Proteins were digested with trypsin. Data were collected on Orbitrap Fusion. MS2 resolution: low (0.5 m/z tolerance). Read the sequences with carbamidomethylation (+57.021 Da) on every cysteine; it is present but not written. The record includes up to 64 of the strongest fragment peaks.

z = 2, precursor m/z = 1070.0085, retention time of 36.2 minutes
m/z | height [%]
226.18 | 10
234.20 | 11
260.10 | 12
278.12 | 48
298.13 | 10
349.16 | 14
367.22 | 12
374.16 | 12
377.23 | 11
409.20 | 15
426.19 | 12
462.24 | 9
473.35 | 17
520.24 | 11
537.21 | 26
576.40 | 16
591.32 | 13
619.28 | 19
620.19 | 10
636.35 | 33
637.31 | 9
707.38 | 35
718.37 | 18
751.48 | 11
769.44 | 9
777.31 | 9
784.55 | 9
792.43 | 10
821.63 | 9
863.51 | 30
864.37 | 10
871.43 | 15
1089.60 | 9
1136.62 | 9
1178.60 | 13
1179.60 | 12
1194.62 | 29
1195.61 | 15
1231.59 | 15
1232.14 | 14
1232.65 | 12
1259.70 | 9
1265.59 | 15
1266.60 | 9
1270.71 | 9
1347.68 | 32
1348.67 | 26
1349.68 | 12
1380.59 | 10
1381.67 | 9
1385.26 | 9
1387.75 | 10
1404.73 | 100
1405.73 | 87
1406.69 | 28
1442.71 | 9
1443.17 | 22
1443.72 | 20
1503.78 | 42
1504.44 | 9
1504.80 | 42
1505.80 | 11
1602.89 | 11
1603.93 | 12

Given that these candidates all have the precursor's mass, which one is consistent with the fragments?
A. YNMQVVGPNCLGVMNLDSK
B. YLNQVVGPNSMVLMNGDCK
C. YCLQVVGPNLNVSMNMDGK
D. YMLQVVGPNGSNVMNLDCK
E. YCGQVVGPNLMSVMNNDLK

The answer is A.

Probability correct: 0.99
Assignments:
- 1404.73: y13
- 1405.73: y13 13C
- 278.12: b2
- 1503.78: y14
- 707.38: y6
- 636.35: b5
- 1347.68: y12
- 863.51: y8
- 1348.67: y12 13C
- 537.21: b4
- 619.28: b5-17
- 718.37: b6-17
- 576.40: y5
- 871.43: b8-18
- 409.20: b3
- 349.16: y3
- 260.10: b2-18
- 1603.93: y15 13C
- 1602.89: y15
- 520.24: b4-17
- 234.20: y2
- 792.43: b7
- 864.37: y8 13C
- 637.31: b5 13C
- 462.24: y4
- 1136.62: y10